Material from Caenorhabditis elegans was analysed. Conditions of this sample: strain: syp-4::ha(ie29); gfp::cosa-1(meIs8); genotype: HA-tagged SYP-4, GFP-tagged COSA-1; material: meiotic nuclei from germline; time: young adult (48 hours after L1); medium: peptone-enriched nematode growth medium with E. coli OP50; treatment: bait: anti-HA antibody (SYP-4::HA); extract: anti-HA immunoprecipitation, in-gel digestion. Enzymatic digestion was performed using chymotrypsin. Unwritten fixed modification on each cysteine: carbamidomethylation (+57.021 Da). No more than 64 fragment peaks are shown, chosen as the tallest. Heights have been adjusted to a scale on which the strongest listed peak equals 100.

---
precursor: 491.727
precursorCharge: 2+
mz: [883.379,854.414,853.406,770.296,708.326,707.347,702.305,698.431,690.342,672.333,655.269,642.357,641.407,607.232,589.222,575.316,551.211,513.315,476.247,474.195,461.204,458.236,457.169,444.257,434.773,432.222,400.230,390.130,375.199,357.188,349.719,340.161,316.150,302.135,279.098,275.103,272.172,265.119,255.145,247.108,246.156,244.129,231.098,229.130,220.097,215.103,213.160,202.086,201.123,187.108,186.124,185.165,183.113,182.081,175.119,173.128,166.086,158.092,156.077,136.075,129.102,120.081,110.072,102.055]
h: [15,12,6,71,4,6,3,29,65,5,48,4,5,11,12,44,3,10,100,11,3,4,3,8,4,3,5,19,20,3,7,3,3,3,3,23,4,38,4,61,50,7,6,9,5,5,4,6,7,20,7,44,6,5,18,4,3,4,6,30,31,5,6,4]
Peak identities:
mz,ion
102.06,a1
136.08,imm. Y
158.09,y1-NH3
173.13,int VT-CO
175.12,y1
183.11,int VT-H2O
187.11,int DV-CO
201.12,int VT
215.10,int DV
229.13,y2-NH3
231.10,int TE
246.16,y2
265.12,a2
275.10,b2-H2O
279.10,int YD
302.14,int TEA
316.15,int DVT
357.19,y3-H2O
375.20,y3
390.13,b3-H2O
458.24,y4-H2O
476.25,y4
575.32,y5
672.33,y6-H2O
690.34,y6
853.41,y7
Putative peptide: EYDVTEAR [almost certain]
PTMs: none | Monoisotopic mass: 981.4403 Da | Explained intensity: 51% | Bonds covered: 7 of 7 | Measured neutral mass: 981.439 Da | Order not fixed by the main ion series: none